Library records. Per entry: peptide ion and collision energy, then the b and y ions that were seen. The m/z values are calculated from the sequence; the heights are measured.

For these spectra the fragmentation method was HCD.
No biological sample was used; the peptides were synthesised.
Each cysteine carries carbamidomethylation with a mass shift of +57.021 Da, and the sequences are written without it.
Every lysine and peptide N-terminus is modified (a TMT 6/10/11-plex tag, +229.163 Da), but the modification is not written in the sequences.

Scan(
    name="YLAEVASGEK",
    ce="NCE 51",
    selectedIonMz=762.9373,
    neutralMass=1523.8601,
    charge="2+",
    moz=[376.28, 393.23, 505.32, 506.32, 562.34, 577.35, 649.37, 706.40, 720.41, 805.47],
    abundance=[0.17, 1.00, 0.08, 0.53, 0.05, 0.35, 0.04, 0.28, 0.03, 0.03],
    label=["y1", "b1", "y2", "b2", "y3", "b3", "y4", "b4", "y5", "b5"]
)

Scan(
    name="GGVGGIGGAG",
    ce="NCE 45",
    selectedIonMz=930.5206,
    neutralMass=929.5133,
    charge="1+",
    moz=[147.08, 204.10, 261.12, 287.19, 344.21, 443.28, 500.30, 557.32, 670.41, 727.43, 784.45, 855.49],
    abundance=[0.03, 0.01, 0.03, 0.24, 0.75, 0.43, 0.49, 1.00, 0.16, 0.16, 0.13, 0.02],
    label=["y2", "y3", "y4", "b1", "b2", "b3", "b4", "b5", "b6", "b7", "b8", "b9"]
)

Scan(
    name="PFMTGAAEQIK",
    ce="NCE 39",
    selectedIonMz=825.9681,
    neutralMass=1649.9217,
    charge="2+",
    moz=[376.28, 474.29, 489.36, 605.33, 617.42, 706.38, 746.46, 763.40, 817.50, 834.44, 888.54, 905.48, 945.56, 1034.52, 1046.60, 1162.58, 1177.64],
    abundance=[1.00, 0.52, 0.30, 0.30, 0.23, 0.15, 0.17, 0.18, 0.17, 0.26, 0.10, 0.30, 0.29, 0.23, 0.18, 0.27, 0.12],
    label=["y1", "b2", "y2", "b3", "y3", "b4", "y4", "b5", "y5", "b6", "y6", "b7", "y7", "b8", "y8", "b9", "y9"]
)

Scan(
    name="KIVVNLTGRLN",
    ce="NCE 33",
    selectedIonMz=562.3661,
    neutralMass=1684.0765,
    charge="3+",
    moz=[133.06, 294.22, 350.76, 400.29, 449.83, 459.27, 506.85, 560.32, 563.39, 587.43, 613.92, 642.43, 673.40, 787.44, 886.51, 985.58, 1098.66],
    abundance=[0.12, 0.23, 0.50, 1.00, 0.42, 0.07, 0.50, 0.15, 0.29, 0.04, 0.13, 0.08, 0.13, 0.24, 0.29, 0.08, 0.06],
    label=["y1", "b1^2", "b2^2", "b3^2", "b4^2", "y4", "b5^2", "y5", "b6^2", "b1", "b7^2", "b8^2", "y6", "y7", "y8", "y9", "y10"]
)

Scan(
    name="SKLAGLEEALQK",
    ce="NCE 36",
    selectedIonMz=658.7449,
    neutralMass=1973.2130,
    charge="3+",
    moz=[252.67, 309.21, 317.20, 337.73, 376.28, 394.28, 429.79, 458.31, 504.33, 514.85, 579.37, 617.42, 643.89, 674.46, 679.41, 688.46, 735.95, 787.54, 799.98, 817.50, 829.52, 858.58, 915.60, 946.54, 1028.69, 1059.62, 1116.65, 1157.73, 1187.68, 1286.77, 1300.77, 1357.81, 1470.89, 1598.95],
    abundance=[0.03, 0.02, 0.03, 0.08, 0.44, 0.15, 0.31, 0.34, 0.65, 0.36, 0.71, 0.38, 1.00, 0.05, 0.98, 0.37, 0.27, 0.05, 0.14, 0.27, 0.05, 0.05, 0.07, 0.18, 0.06, 0.05, 0.16, 0.07, 0.10, 0.09, 0.05, 0.09, 0.06, 0.01],
    label=["y2^2", "y3^2", "b1", "b2^2", "y1", "b3^2", "b4^2", "b5^2", "y2", "b6^2", "b7^2", "y3", "b8^2", "b2", "b9^2", "y4", "b10^2", "b3", "b11^2", "y5", "y11^2", "b4", "b5", "y6", "b6", "y7", "y8", "b7", "y9", "b8", "y10", "b9", "b10", "b11"]
)

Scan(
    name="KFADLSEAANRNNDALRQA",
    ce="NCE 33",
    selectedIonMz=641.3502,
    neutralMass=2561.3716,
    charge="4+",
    moz=[218.11, 294.22, 367.75, 374.21, 403.27, 460.78, 487.30, 517.33, 529.28, 554.65, 558.34, 560.84, 586.30, 592.66, 621.82, 625.36, 630.68, 657.34, 660.88, 669.02, 673.36, 692.70, 696.40, 721.86, 730.40, 753.42, 765.37, 782.43, 787.41, 821.92, 879.43, 901.45, 914.95, 988.48, 1038.55],
    abundance=[0.05, 0.14, 0.12, 0.05, 0.17, 1.00, 0.06, 0.13, 0.02, 0.13, 0.58, 0.13, 0.01, 0.03, 0.04, 0.50, 0.02, 0.29, 0.21, 0.92, 0.05, 0.17, 0.11, 0.04, 0.12, 0.05, 0.09, 0.03, 0.04, 0.26, 0.06, 0.05, 0.05, 0.05, 0.02],
    label=["y2", "b1^2", "b2^2", "y3", "b3^2", "b4^2", "y4", "b5^2", "y9^2", "b11^3", "y5", "b6^2", "y10^2", "b12^3", "y11^2", "b7^2", "b13^3", "y12^2", "b8^2", "b14^3", "y6", "b15^3", "b9^2", "y13^2", "b16^3", "b10^2", "y14^2", "b17^3", "y7", "y15^2", "y16^2", "y8", "y17^2", "y18^2", "b15^2"]
)

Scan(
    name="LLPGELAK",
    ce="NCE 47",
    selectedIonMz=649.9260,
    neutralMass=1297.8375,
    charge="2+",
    moz=[343.25, 345.22, 376.28, 447.31, 456.34, 560.40, 610.41, 689.44, 739.46, 746.46, 843.51, 852.54, 956.60],
    abundance=[1.00, 0.01, 0.25, 0.20, 0.27, 0.10, 0.02, 0.03, 0.06, 0.08, 0.21, 0.02, 0.03],
    label=["b1", "y4^2", "y1", "y2", "b2", "y3", "b4", "y4", "b5", "y5", "y6", "b6", "y7"]
)

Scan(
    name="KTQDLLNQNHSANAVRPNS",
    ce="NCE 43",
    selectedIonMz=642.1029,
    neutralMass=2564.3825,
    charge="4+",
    moz=[106.05, 220.09, 294.22, 317.15, 344.74, 408.77, 466.28, 473.25, 522.83, 550.98, 572.32, 579.37, 587.43, 636.39, 641.69, 643.35, 700.42, 757.40, 828.43, 915.46, 931.56, 1044.65, 1052.52, 1157.73, 1166.57, 1271.77],
    abundance=[0.02, 0.02, 0.03, 0.11, 0.03, 0.04, 1.00, 0.05, 0.47, 0.04, 0.05, 0.29, 0.04, 0.28, 0.02, 0.08, 0.12, 0.15, 0.22, 0.24, 0.05, 0.02, 0.04, 0.01, 0.01, 0.01],
    label=["y1", "y2", "b1^2", "y3", "b2^2", "b3^2", "b4^2", "y4", "b5^2", "b10^3", "y5", "b6^2", "b1", "b7^2", "b13^3", "y6", "b8^2", "y7", "y8", "y9", "b4", "b5", "y10", "b6", "y11", "b7"]
)

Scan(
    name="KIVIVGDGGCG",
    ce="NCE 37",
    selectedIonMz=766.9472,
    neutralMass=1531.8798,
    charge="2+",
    moz=[236.07, 293.09, 350.11, 506.37, 522.16, 534.88, 587.43, 592.39, 620.91, 621.23, 649.42, 700.51, 799.58, 912.66, 1011.73, 1183.78, 1240.80, 1297.82],
    abundance=[1.00, 0.13, 0.06, 0.55, 0.10, 0.16, 0.81, 0.74, 0.23, 0.06, 0.13, 0.52, 0.64, 0.35, 0.13, 0.06, 0.03, 0.03],
    label=["y2", "y3", "y4", "b5^2", "y6", "b6^2", "b1", "b7^2", "b8^2", "y7", "b9^2", "b2", "b3", "b4", "b5", "b7", "b8", "b9"]
)

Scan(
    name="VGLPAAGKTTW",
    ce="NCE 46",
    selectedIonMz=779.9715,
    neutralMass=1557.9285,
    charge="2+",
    moz=[205.10, 306.14, 329.24, 386.26, 499.34, 596.40, 667.43, 738.47, 764.45, 795.49, 821.47, 892.51, 963.55, 1060.60, 1230.70],
    abundance=[0.02, 0.01, 0.37, 1.00, 0.37, 0.03, 0.08, 0.04, 0.03, 0.02, 0.05, 0.05, 0.02, 0.06, 0.01],
    label=["y1", "y2", "b1", "b2", "b3", "b4", "b5", "b6", "y4", "b7", "y5", "y6", "y7", "y8", "y10"]
)

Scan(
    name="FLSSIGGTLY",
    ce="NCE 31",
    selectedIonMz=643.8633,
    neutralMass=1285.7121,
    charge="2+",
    moz=[182.08, 295.17, 377.24, 490.32, 577.35, 664.39, 777.47, 834.49, 891.51, 992.56, 1105.65],
    abundance=[0.18, 0.26, 0.07, 0.15, 0.14, 0.77, 0.72, 0.38, 0.54, 1.00, 0.07],
    label=["y1", "y2", "b1", "b2", "b3", "b4", "b5", "b6", "b7", "b8", "b9"]
)

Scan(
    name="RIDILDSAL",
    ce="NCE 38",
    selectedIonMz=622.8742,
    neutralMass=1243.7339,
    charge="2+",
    moz=[132.10, 203.14, 364.24, 386.27, 420.78, 478.29, 521.81, 614.38, 727.47, 840.55, 955.58, 1042.61, 1113.65],
    abundance=[0.12, 0.09, 0.07, 0.03, 0.12, 1.00, 0.40, 0.16, 0.04, 0.04, 0.14, 0.04, 0.03],
    label=["y1", "y2", "b4^2", "b1", "b5^2", "b6^2", "b7^2", "b3", "b4", "b5", "b6", "b7", "b8"]
)

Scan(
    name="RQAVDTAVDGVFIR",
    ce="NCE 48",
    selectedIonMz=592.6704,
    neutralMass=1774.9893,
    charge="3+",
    moz=[175.12, 193.64, 257.67, 288.20, 293.19, 342.72, 386.27, 400.23, 435.27, 450.76, 486.28, 514.33, 534.34, 535.81, 585.37, 591.36, 593.32, 621.84, 684.44, 706.39, 799.46, 805.46, 876.49, 900.51, 971.55, 977.54, 1185.64],
    abundance=[0.61, 0.12, 0.15, 0.09, 0.17, 0.08, 0.16, 1.00, 0.09, 0.15, 0.13, 0.03, 0.02, 0.02, 0.04, 0.37, 0.08, 0.04, 0.03, 0.09, 0.11, 0.03, 0.02, 0.02, 0.02, 0.02, 0.02],
    label=["y1", "b1^2", "b2^2", "y2", "b3^2", "b4^2", "b1", "b5^2", "y3", "b6^2", "b7^2", "b2", "y4", "b8^2", "b3", "y5", "b9^2", "b10^2", "b4", "y6", "b5", "y7", "y8", "b6", "b7", "y9", "b9"]
)

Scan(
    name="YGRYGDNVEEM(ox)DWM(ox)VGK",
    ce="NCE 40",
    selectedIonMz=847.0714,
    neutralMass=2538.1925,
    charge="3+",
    moz=[303.68, 376.28, 385.21, 393.23, 413.72, 433.30, 450.26, 471.24, 528.26, 532.37, 577.79, 606.36, 642.31, 679.40, 706.84, 826.44, 837.87, 865.48, 941.47, 1055.51, 1127.54, 1256.59, 1283.62, 1412.66],
    abundance=[0.06, 0.46, 0.03, 0.10, 0.03, 1.00, 0.06, 0.83, 0.28, 0.60, 0.07, 0.06, 0.38, 0.06, 0.38, 0.04, 0.13, 0.03, 0.30, 0.12, 0.14, 0.05, 0.11, 0.09],
    label=["b3^2", "y1", "b4^2", "b1", "b5^2", "y2", "b2", "b6^2", "b7^2", "y3", "b8^2", "b3", "b9^2", "y4", "b10^2", "b5", "b12^2", "y5", "b6", "b7", "y7", "y8", "b9", "b10"]
)